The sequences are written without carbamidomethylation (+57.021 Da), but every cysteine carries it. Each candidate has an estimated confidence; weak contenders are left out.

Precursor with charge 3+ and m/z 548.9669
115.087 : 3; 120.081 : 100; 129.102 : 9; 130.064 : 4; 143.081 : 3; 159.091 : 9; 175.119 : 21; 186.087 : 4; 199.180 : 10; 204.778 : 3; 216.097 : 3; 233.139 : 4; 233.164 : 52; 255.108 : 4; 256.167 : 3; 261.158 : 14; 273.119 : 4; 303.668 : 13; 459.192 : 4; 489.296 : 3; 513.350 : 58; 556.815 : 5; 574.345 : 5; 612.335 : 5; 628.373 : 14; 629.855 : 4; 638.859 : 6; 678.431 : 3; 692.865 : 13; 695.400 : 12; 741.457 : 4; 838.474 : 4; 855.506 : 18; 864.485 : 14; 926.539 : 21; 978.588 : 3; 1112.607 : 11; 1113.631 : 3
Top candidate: FLGSQWANLDPLKR
Certainty: secure
Runners-up: nothing close
PTMs: none | Molecular formula: C76H117N21O20 | Calculated monoisotopic mass: 1643.8784 Da | Precursor error: +0.3 ppm | Observed mass: 1643.879 Da | Order not fixed by the main ion series: F1-L2, G3-Q5, P11-K13
Peaks accounted for: 120.081 = Imm-F; 159.091 = Imm-W; 175.119 = y1; 186.087 = int(AN); 216.097 = int(SQ); 233.164 = a2; 255.108 = int(GSQ-18); 261.158 = b2; 273.119 = int(GSQ); 513.350 = y4; 556.815 = y9(2+); 612.335 = y10-17(2+); 628.373 = y5; 692.865 = y12(2+); 741.457 = y6; 838.474 = y7-17; 855.506 = y7; 926.539 = y8; 1112.607 = y9

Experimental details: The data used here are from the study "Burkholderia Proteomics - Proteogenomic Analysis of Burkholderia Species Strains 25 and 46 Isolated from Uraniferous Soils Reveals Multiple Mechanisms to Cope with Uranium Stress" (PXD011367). The biological source of the sample is Burkholderia sp. H5.7(2011). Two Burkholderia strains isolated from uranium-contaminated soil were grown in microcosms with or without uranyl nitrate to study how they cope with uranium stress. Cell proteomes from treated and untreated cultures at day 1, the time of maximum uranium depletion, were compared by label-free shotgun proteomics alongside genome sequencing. The sample: strain: SRS-46; genome: SAMN08567954; material: cells; treatment: untreated (no uranium); dose: 0 µM uranium; time: 1 day; medium: 4 M medium with 0.04% yeast extract. The protease used was trypsin. Acquisition was done on Q Exactive.